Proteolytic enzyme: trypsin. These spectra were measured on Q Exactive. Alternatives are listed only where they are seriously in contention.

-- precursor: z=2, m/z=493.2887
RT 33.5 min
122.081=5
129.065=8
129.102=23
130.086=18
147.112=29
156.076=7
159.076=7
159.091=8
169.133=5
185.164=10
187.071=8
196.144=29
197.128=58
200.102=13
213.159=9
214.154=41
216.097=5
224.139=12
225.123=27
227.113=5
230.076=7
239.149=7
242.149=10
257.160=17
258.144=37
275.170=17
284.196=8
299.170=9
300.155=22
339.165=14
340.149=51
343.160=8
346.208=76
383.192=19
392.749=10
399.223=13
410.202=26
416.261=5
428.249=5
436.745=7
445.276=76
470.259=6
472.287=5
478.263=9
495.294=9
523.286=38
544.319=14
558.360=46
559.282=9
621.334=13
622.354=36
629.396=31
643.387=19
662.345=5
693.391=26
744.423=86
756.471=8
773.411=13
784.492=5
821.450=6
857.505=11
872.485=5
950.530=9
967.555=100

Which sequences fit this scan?
QLDALVAQK, confident, 99%

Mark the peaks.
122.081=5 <unknown>
129.065=8 <unknown>
129.102=23 <y1-H2O>
130.086=18 <y1-NH3>
147.112=29 <y1>
156.076=7 <unknown>
159.076=7 <DA-CO internal>
159.091=8 <unknown>
169.133=5 <unknown>
185.164=10 <LV-CO internal>
187.071=8 <DA internal>
196.144=29 <unknown>
197.128=58 <unknown>
200.102=13 <AQ internal>
213.159=9 <LV internal>
214.154=41 <a2>
216.097=5 <unknown>
224.139=12 <b2-H2O>
225.123=27 <b2-NH3>
227.113=5 <unknown>
230.076=7 <unknown>
239.149=7 <unknown>
242.149=10 <b2>
257.160=17 <y2-H2O>
258.144=37 <y2-NH3>
275.170=17 <y2>
284.196=8 <ALV internal>
299.170=9 <VAQ internal>
300.155=22 <LDA internal>
339.165=14 <b3-H2O>
340.149=51 <b3-NH3>
343.160=8 <unknown>
346.208=76 <y3>
383.192=19 <unknown>
392.749=10 <unknown>
399.223=13 <DALV internal>
410.202=26 <b4-H2O>
416.261=5 <unknown>
428.249=5 <y4-NH3>
436.745=7 <unknown>
445.276=76 <y4>
470.259=6 <unknown>
472.287=5 <unknown>
478.263=9 <unknown>
495.294=9 <unknown>
523.286=38 <b5-H2O>
544.319=14 <unknown>
558.360=46 <y5>
559.282=9 <unknown>
621.334=13 <unknown>
622.354=36 <b6-H2O>
629.396=31 <y6>
643.387=19 <unknown>
662.345=5 <unknown>
693.391=26 <b7-H2O>
744.423=86 <y7>
756.471=8 <unknown>
773.411=13 <unknown>
784.492=5 <unknown>
821.450=6 <b8-H2O>
857.505=11 <y8>
872.485=5 <unknown>
950.530=9 <unknown>
967.555=100 <unknown>
Likely also present: NDLVQLQR/2 at m/z 493.27, with b2 230.076 | b3 343.160 | y3 416.261 | y4 544.319 | y5 643.387 | y6 756.471